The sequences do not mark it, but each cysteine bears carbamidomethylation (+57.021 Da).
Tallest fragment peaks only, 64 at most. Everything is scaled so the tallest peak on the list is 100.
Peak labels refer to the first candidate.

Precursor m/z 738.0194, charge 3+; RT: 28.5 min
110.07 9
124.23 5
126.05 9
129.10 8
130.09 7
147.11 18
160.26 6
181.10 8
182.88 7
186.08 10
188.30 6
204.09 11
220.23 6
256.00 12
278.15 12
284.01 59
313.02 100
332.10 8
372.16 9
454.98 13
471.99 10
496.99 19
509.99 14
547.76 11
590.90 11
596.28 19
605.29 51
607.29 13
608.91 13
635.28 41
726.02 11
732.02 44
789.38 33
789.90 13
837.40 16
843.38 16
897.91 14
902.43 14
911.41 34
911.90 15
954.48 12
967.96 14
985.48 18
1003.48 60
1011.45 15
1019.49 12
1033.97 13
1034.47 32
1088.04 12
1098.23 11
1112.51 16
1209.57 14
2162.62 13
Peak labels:
* 147.11 = y(1) +K
* 278.15 = y(2) +M
* 837.40 = y(7)
* 1112.51 = y(10) +TSS
* 1209.57 = y(11) +P
* 605.29 = y(11)++
* 789.38 = y(15)++
* 635.28 = b(6)
* 902.43 = b(9) +PVA
* 1003.48 = b(10) +T
* 911.41 = b(18)++
* 967.96 = b(19)++ +L
* 129.10 = y(1)-H2O
* 130.09 = y(1)-NH3
* 596.28 = y(11)-H2O++
* 985.48 = b(10)-H2O
* 181.10 = a(2)
* 732.02 = p-H2O+++
* 110.07 = H immonium
Rank 1: (pyro)-QPTSTHPVATPTSSGHDHLMK
Confidence: probable
Modifications: cyclisation to pyroglutamate on the N-terminus
Calculated mass: 2211.0379 Da
Bonds covered: 8 of 20
From protein: Podocalyxin (PODXL, O00592)
Location: 191-211
Neutral mass: 2211.036 Da
Residues whose order the peaks leave open: Q1-H6, P7-A9, T12-S14, G15-H18

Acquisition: The sample material stems from Homo sapiens. enzyme=trypsin. Ions fragmented via HCD.